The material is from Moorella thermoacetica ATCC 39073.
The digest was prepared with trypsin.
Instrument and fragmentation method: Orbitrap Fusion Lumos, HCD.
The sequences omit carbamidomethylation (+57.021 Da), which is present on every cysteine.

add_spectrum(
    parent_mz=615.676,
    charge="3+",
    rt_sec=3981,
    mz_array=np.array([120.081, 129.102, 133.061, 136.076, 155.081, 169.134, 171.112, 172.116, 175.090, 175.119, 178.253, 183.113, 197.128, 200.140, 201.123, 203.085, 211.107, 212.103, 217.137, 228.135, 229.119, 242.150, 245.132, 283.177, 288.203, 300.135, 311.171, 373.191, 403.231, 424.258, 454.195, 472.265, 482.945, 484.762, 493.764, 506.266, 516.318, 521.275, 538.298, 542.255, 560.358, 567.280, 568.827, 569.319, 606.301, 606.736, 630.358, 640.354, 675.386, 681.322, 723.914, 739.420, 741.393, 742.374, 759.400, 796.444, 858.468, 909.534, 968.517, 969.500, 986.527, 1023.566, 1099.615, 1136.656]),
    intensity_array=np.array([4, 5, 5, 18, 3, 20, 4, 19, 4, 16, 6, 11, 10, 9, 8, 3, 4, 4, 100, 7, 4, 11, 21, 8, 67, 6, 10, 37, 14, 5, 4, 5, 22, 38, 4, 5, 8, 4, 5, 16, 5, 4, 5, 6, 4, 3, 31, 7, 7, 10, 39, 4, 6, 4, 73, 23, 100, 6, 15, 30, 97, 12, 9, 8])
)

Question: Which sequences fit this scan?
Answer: MAPVPGGVINIGVAHGSLR
Confidence: very strong

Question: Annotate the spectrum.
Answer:
mz,ion
175.090,a2
175.119,y1
203.085,b2
212.103,int. PGG
228.135,int. GVA
288.203,y2
300.135,b3
311.171,int. VPGG
424.258,int. PGGVI
538.298,int. PGGVIN
568.827,y11++
569.319,y5
640.354,y6
675.386,y14++
723.914,y15++
739.420,y7
796.444,y8
909.534,y9
1023.566,y10
1136.656,y11
Probably mixed in: MIQVENLDIR [z=2] - b2 245.132, b3 373.191, y3 403.231, y4 516.318, y5 630.358, y6 759.400, y7 858.468, y8 986.527, y9 1099.615